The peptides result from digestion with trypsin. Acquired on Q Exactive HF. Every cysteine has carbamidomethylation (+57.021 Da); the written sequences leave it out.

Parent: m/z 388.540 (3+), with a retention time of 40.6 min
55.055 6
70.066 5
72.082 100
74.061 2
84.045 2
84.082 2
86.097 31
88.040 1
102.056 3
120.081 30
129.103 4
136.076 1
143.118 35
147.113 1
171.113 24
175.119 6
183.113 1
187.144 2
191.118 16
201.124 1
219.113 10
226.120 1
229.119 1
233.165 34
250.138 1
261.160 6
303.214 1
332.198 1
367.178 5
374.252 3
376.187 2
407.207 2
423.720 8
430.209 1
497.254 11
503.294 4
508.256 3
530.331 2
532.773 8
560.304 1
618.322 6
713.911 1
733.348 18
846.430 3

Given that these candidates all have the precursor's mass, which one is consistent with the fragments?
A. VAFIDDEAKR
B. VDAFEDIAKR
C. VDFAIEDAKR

Best fit: A

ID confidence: 99%
Assigned peaks: 175.12: y1+, 303.21: y2+, 374.25: y3+, 503.29: y4+, 618.32: y5+, 733.35: y6+, 367.18: y6++, 846.43: y7+, 423.72: y7++, 497.25: y8++, 532.77: y9++, 171.11: b2+, 143.12: a2+, 191.12: AF-CO internal, 201.12: ID-CO internal, 219.11: AF internal, 229.12: ID internal, 233.17: FI-CO internal, 261.16: FI internal, 332.20: AFI internal, 376.19: FID internal, 72.08: imm V, 84.05: imm E-H2O, 84.08: imm K-NH3, 86.10: imm L/I, 88.04: imm D, 102.06: imm E, 120.08: imm F